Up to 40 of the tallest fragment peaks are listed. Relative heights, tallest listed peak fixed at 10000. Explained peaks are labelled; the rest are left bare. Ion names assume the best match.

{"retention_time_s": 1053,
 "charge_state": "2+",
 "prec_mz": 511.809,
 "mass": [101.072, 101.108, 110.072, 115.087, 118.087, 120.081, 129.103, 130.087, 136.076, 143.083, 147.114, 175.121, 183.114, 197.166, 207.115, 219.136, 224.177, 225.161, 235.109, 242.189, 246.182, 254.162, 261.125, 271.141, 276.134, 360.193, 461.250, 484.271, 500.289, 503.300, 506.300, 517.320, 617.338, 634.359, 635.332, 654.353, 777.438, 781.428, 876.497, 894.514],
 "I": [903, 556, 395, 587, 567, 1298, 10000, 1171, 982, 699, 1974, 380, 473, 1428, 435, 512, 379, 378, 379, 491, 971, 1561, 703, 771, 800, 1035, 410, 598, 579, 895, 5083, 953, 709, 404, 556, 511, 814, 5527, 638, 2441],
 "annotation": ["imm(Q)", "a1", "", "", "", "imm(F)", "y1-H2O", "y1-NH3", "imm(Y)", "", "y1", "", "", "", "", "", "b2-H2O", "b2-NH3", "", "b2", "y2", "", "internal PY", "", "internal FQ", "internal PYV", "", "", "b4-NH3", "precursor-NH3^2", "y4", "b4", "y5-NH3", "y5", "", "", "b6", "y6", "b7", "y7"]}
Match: KIFQPYVK (confident, 99%)
Modifications: none
Elemental formula: C51H79N11O11
Cleavages seen: 6 of 7
From protein: Uncharacterized protein (C3Y92_06790, A0A4P6HIQ8)
Position in protein: 90-97
Neutral mass: 1021.603 Da

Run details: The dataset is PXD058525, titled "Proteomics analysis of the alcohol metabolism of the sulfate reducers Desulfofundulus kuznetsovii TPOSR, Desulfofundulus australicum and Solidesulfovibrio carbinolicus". Digestion: trypsin. Precursors were fragmented using HCD; instrument: Orbitrap Exploris 480.